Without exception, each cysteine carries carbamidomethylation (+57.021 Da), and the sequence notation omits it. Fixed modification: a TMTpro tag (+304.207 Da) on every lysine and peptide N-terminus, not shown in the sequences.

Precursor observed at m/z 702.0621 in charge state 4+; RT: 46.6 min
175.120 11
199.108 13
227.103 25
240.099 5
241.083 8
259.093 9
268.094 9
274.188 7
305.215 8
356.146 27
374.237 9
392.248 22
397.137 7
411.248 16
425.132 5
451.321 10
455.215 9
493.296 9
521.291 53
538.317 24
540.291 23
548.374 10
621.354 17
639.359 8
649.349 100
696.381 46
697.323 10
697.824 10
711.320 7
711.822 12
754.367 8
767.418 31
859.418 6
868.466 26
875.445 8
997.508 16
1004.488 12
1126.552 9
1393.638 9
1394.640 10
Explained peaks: y1 +R at 175.120 | y2 +V at 274.188 | y3 +H at 411.248 | y4 +E at 540.291 | y5 +V at 639.359 | y6 +G at 696.381 | y7 +A at 767.418 | y8 +T at 868.466 | y9 +E at 997.508 | y10 +E at 1126.552 | b1 +S at 392.248 | b2 +E at 521.291 | b3 +Q at 649.349 | b5 +PE at 875.445 | b6 +E at 1004.488 | a2 at 493.296 | a3 at 621.354 | PE-CO internal at 199.108 | PE internal at 227.103 | EE-H2O internal at 241.083 | EE internal at 259.093 | PEE internal at 356.146 | PEEV internal at 455.215 | cleaved tag at 305.215
What it could be:
1. SEQPEEVLS(ph)S(ph)EEETAGVEHVR [99%]
Modifications: phosphorylation on S9 and phosphorylation on S10
Monoisotopic mass: 2804.2115 Da
Precursor mass error: +2.8 ppm
Bonds covered: 15 of 20
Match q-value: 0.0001
Taxon: Mus musculus
Residues the ladder does not order: P4-E5, V7-E11

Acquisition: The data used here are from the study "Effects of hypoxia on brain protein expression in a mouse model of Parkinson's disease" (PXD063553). Organism of origin: Mus musculus. Experimental condition: strain: C57BL/6J; material: substantia nigra; extract: phosphopeptide enrichment (Fe-NTA); method: TMTpro multiplex, Orbitrap LC-MS/MS; mixed conditions: alpha-synuclein monomer or preformed fibril injection, normoxia (21% oxygen) or hypoxia (11% oxygen). Digestion was done with trypsin. Which fragmentation method? HCD.